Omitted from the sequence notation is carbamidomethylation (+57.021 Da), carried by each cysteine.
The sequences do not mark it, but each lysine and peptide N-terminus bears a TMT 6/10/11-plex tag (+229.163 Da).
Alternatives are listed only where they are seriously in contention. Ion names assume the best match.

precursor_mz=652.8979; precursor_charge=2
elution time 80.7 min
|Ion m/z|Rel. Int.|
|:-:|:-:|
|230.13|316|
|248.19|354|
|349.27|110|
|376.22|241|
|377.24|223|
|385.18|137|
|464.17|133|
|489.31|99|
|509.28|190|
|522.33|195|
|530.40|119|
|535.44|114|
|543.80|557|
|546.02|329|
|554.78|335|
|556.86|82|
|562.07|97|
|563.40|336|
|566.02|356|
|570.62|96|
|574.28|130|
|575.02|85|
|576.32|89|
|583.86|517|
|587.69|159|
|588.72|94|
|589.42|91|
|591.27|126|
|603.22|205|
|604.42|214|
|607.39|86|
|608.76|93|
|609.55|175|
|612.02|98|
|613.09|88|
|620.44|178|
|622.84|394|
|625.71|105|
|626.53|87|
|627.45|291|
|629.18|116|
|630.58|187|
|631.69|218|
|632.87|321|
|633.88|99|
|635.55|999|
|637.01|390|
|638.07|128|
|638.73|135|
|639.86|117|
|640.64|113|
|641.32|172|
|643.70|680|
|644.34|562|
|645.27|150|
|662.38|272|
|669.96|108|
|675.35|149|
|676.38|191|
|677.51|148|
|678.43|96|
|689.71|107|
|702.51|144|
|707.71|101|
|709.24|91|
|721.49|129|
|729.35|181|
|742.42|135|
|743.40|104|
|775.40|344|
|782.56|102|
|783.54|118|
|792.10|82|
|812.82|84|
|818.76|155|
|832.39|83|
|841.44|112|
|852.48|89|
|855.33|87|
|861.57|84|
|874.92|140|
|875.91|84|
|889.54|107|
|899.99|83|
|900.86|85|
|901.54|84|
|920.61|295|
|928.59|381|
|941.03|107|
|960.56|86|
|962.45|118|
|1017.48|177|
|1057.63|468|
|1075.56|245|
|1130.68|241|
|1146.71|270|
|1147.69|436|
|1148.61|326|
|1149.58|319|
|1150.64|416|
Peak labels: 530.40: y4, 742.42: y6 +VI, 841.44: y7 +V, 928.59: y8 +S, 464.17: b2 +FS, 563.40: b3 +V, 662.38: b4 +V, 775.40: b5 +I, 889.54: b6 +N, 1017.48: b7 +Q, 1130.68: b8 +L, 349.27: a1, 535.44: a3
Putative peptide: FSVVINQLR
Confidence: confident, 99%
Formula: C57[13C]4H102N15[15N]O15 | Share of listed intensity explained: 13% | Backbone bonds with an ion: 8 of 8 | Neutral mass: 1303.781 Da | Residues whose order the peaks leave open: none

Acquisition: Sampled organism(s): Homo sapiens. BALF supernatant filtered, concentrated, albumin/IgG depleted, acetone precipitated, FASP trypsin digestion, TMT 10-plex labelling, pooled, C18 StageTip high-pH fractionation (10 fractions); nanoLC C18, Orbitrap Fusion Lumos, positive DDA SPS-MS3. The sample: material: bronchoalveolar lavage fluid supernatant; mixed groups: active TB pretreatment and end of treatment in one TMT set; extract: albumin and IgG depleted, C18 StageTip fractionated peptides; fraction: fraction 9. Cleavage enzyme: trypsin. Measured on Orbitrap Fusion Lumos (CID). Expect fragment mass errors of up to 0.5 m/z.